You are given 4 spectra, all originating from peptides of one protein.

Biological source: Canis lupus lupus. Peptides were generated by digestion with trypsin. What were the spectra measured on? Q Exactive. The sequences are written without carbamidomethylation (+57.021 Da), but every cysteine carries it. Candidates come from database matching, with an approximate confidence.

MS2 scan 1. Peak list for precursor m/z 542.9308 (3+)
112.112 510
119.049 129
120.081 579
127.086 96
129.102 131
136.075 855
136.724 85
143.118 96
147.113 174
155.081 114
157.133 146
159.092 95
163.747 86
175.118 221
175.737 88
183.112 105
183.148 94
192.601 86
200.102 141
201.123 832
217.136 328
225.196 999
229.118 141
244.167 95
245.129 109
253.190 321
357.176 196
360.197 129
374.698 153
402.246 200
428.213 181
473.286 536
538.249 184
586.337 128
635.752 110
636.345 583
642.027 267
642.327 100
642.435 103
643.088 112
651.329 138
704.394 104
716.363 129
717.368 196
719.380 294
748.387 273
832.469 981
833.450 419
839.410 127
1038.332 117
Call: DLQALTDSM(ox)YANLR [high, 99%]
Annotation: 136.08 Imm-Y, 201.12 a2, 636.35 y5, 473.29 y4, 719.38 y6-CH4SO, 175.12 y1, 402.25 y3, 357.18 b3, 428.21 b4, 229.12 b2

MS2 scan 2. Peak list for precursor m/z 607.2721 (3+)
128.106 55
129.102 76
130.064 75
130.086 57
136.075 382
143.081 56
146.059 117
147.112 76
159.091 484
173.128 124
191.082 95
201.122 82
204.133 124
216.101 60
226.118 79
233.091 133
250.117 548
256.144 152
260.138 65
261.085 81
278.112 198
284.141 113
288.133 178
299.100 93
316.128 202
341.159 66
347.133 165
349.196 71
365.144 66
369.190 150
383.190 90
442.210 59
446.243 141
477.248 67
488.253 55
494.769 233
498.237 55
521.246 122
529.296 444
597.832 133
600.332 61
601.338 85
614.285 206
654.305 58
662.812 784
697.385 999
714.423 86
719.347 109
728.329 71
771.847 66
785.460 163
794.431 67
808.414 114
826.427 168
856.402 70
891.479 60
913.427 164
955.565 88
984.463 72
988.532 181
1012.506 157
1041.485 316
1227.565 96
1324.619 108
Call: NYSMPWGAGHNQCLGK [high, 99%]
Annotation: 662.81 y12²⁺, 250.12 a2, 159.09 Imm-W, 136.08 Imm-Y, 1041.49 y10, 614.29 y11²⁺, 278.11 b2, 347.13 b3-H2O, 913.43 y8, 204.13 y2, 521.25 y10²⁺, 719.35 y6, 1324.62 y12, 1227.57 y11, 261.09 b2-NH3, 147.11 y1, 129.10 y1-H2O, 984.46 y9, 728.33 y13²⁺, 856.40 y7, 477.25 y4, 365.14 b3, 771.85 y14²⁺, 341.16 internal PWG, 130.09 y1-NH3

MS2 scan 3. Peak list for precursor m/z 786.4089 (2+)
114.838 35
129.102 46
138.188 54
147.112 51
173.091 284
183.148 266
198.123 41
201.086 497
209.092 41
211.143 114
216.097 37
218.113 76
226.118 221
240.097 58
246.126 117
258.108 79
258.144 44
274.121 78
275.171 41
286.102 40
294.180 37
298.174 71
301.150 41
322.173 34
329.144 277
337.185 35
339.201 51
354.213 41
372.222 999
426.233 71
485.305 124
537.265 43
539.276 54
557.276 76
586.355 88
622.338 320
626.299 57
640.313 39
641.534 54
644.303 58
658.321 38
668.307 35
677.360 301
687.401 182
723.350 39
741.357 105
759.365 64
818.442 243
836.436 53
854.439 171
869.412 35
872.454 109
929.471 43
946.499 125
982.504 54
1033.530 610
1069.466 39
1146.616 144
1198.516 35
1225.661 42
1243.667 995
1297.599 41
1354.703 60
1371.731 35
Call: AEQPISQMTTLPQK [high, 99%]
Annotation: 372.22 y3, 1243.67 y11, 1033.53 y9, 201.09 b2, 622.34 y11²⁺, 677.36 y12-H2O²⁺, 173.09 a2, 329.14 b3, 183.15 internal PI-CO, 818.44 y7, 226.12 internal QP, 687.40 y6, 1146.62 y10, 946.50 y8, 485.31 y4, 211.14 internal PI, 586.36 y5, 258.11 internal EQ, 557.28 internal PISQM, 298.17 internal PIS, 426.23 internal QPIS, 1354.70 y12-NH3, 240.10 internal EQ-H2O, 539.28 b5, 147.11 y1, 339.20 internal QPI, 129.10 y1-H2O, 258.14 y2-NH3, 929.47 y8-NH3, 1225.66 y11-H2O, 198.12 internal QP-CO, 301.15 a3, 354.21 y3-H2O, 275.17 y2, 658.32 internal PISQMT, 216.10 internal SQ, 1371.73 y12

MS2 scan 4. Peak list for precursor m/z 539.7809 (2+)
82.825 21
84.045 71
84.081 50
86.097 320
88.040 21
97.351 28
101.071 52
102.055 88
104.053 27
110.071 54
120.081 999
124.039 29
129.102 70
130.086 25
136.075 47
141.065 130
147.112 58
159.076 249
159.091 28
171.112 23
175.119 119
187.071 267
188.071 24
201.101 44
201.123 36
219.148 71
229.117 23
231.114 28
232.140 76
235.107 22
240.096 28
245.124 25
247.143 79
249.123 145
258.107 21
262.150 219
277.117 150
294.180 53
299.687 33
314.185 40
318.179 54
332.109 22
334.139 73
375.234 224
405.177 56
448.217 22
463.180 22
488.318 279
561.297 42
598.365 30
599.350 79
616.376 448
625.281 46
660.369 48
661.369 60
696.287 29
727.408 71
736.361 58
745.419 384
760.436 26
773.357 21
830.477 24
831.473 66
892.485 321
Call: GEFEQLLSR [high, 99%]
Annotation: 120.08 Imm-F, 616.38 y5, 745.42 y6, 892.49 y7, 86.10 Imm-L/I, 488.32 y4, 187.07 b2, 159.08 a2, 375.23 y3, 262.15 y2, 277.12 internal EF, 249.12 internal EF-CO, 175.12 y1, 102.06 Imm-E, 599.35 y5-NH3, 334.14 b3, 84.05 Imm-E-H2O, 727.41 y6-H2O, 405.18 internal FEQ, 101.07 Imm-Q, 201.12 internal LS, 299.69 y5-H2O²⁺, 598.37 y5-H2O, 240.10 internal EQ-H2O, 245.12 y2-NH3, 463.18 b4, 258.11 internal EQ
Likely also present: VFAVVITDGR (2+, m/z 538.81): 232.14 y2, 247.14 b2, 318.18 b3, 448.22 y4, 561.30 y5, 660.37 y6

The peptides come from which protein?
Prostacyclin synthase (PTGIS, A0A8I3PJM8).

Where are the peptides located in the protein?
DLQALTDSMYANLR (132-145), GEFEQLLSR (311-319), AEQPISQMTTLPQK (320-333), NYSMPWGAGHNQCLGK (429-444).

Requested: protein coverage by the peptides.
9%, that is 53 of 578 residues.